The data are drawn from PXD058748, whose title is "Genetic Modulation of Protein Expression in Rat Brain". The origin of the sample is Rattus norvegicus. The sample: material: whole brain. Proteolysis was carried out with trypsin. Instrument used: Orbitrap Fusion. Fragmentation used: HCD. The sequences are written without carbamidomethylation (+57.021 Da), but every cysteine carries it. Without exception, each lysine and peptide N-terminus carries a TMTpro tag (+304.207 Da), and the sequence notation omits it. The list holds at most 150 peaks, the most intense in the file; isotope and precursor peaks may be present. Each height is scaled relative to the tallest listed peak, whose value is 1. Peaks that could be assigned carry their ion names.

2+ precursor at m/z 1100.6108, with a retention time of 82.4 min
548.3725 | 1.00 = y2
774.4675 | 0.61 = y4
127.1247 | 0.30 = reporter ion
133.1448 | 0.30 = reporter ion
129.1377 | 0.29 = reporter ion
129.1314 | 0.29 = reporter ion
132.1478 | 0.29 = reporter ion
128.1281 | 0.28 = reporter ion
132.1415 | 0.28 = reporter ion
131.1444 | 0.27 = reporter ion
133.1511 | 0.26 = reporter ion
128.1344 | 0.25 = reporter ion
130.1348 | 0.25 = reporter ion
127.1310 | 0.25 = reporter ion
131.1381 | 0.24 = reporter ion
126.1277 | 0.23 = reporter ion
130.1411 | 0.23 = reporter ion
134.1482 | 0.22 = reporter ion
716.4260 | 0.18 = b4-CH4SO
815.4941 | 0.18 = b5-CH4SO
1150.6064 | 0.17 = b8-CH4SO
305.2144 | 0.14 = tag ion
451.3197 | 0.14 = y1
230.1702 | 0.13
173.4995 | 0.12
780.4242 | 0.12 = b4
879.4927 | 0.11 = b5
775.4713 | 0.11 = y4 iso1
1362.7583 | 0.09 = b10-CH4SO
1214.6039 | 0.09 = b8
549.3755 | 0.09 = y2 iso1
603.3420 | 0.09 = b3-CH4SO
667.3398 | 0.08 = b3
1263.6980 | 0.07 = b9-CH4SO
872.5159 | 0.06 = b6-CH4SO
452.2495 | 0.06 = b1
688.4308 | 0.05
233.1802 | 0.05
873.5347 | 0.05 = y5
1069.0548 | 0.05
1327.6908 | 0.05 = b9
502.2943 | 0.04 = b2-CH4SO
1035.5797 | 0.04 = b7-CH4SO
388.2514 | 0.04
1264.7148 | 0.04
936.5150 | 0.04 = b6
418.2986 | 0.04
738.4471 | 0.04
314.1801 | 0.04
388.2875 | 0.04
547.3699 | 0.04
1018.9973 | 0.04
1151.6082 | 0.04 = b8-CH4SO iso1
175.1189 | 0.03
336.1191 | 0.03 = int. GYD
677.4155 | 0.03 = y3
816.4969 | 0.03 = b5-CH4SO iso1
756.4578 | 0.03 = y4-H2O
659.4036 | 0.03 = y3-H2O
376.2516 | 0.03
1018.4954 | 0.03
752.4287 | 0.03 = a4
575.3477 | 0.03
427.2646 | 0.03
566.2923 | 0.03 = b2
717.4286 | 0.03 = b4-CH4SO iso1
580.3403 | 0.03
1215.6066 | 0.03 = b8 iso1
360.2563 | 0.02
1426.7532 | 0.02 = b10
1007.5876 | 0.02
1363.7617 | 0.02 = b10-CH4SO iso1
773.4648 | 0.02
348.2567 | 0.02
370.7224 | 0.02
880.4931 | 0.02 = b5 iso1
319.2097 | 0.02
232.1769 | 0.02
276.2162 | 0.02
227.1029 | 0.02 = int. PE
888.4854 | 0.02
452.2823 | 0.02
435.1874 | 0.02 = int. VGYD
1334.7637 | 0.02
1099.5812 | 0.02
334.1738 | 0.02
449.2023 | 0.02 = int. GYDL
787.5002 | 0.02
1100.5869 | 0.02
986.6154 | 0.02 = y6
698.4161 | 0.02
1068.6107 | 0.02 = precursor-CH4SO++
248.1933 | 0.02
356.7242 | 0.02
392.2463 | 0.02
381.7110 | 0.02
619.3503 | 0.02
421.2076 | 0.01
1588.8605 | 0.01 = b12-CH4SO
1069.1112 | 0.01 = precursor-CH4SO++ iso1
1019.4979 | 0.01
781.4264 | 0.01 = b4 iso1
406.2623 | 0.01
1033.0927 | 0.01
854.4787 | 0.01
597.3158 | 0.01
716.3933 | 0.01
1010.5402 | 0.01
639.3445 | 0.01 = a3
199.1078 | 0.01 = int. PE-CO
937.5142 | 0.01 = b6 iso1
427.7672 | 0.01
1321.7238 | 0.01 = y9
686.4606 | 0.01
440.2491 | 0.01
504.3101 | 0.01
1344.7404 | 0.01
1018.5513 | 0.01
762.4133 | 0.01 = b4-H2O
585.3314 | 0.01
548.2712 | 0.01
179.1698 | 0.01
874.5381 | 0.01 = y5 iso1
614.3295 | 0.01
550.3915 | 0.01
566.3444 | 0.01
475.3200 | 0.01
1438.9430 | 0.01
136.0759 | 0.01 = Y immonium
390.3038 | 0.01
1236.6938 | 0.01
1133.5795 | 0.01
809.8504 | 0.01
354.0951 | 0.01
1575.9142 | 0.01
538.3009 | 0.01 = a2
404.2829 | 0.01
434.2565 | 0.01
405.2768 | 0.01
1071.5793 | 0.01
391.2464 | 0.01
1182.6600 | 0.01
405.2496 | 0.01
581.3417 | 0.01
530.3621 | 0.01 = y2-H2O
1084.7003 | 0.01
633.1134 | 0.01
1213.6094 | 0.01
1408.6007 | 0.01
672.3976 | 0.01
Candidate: M[Oxidation]NTLVGYDLVPEPK (99%)
Theoretical neutral mass: 2199.2106 Da; Bond coverage: 12 of 13; Source protein: Cytochrome c oxidase subunit 5A, mitochondrial (Cox5a, P11240); Location: 70-83; Organism: Rattus norvegicus; Measured neutral mass: 2199.207 Da